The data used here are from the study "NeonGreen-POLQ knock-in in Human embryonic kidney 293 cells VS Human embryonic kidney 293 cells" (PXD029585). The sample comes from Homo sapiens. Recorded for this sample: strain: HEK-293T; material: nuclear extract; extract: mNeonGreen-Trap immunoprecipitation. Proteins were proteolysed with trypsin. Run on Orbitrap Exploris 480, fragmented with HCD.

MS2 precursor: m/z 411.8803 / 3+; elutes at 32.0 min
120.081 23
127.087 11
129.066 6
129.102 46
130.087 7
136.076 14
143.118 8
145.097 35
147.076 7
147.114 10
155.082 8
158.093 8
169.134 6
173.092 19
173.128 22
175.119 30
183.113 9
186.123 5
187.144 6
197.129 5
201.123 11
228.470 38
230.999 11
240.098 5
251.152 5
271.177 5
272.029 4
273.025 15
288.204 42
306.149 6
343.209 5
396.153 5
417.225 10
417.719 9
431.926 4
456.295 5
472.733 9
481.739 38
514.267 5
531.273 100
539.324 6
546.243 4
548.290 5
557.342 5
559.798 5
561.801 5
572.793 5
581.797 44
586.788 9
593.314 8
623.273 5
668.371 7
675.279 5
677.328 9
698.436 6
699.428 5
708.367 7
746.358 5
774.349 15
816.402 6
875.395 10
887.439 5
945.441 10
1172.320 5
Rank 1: ATVEREMELR (prob. 99%)
Formula: C50H88N16O18S
Calculated monoisotopic mass: 1232.6183 Da
Mass error: +0.6 ppm
Matched intensity: 51%
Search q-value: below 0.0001
Measured neutral mass: 1232.619 Da
Stretches of unproven order: E4-R5, M7-E8
What each peak is: y1 at 175.12 | y2 at 288.20 | y4 at 548.29 | y5 at 677.33 | y7^2 at 481.74 | y8^2 at 531.27 | y9^2 at 581.80 | b2 at 173.09 | y1-NH3 at 158.09 | y2-NH3 at 271.18 | y6-NH3 at 816.40 | y7-NH3 at 945.44 | y7-H2O^2 at 472.73 | y9-H2O^2 at 572.79 | b2-H2O at 155.08 | a2 at 145.10 | internal-TV-CO at 173.13 | internal-TV-H2O at 183.11 | internal-TV at 201.12